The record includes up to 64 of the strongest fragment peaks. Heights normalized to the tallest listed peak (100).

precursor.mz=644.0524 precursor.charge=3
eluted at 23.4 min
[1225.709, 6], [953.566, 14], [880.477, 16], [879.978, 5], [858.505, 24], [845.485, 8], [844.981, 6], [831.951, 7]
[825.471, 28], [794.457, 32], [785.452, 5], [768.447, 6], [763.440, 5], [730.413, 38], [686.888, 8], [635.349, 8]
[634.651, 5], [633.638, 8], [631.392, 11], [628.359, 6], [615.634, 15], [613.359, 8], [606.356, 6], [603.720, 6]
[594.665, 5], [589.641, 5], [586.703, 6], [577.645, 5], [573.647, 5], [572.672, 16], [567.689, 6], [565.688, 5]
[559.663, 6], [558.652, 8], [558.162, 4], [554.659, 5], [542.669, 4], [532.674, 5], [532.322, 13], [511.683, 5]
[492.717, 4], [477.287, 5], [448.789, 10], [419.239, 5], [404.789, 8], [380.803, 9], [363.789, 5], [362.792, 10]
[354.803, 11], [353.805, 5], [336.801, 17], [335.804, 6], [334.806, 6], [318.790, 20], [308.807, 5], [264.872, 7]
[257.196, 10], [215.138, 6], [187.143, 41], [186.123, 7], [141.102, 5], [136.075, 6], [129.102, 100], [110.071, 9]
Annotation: 110.071 imm H, 187.143 a2, 215.138 b2, 419.239 y3, 477.287 y8(2+), 532.322 y4, 572.672 y15(3+), 613.359 y11(2+), 631.392 y5, 686.888 y12(2+), 730.413 y13(2+), 768.447 y6, 785.452 y14-H2O(2+), 794.457 y14(2+), 825.471 y7, 858.505 y15(2+), 953.566 y8, 1225.709 y11
Hits:
  TIKKSFSGKKGHVLFRP (99%)
Modified residues: none
Elemental formula: C90H148N26O21
Calculated mass: 1929.1312 Da
Error: +2.1 ppm
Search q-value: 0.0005
From protein: Inter-alpha-trypsin inhibitor heavy chain H1 (ITIH1, P19827)
Measured neutral mass: 1929.135 Da

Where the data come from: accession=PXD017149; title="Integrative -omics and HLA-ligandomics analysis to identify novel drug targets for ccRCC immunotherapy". Material from Homo sapiens was analysed. HLA ligandomics of clear cell renal cell carcinoma tumors, paired non-tumor kidney tissue and benign tissues was used to find tumor-exclusive HLA-presented peptides. These were intersected with ccRCC-enriched pathway genes from transcriptomics to propose immunotherapy targets. No protease digestion was performed before the peptides were measured. Measured on LTQ Orbitrap (HCD).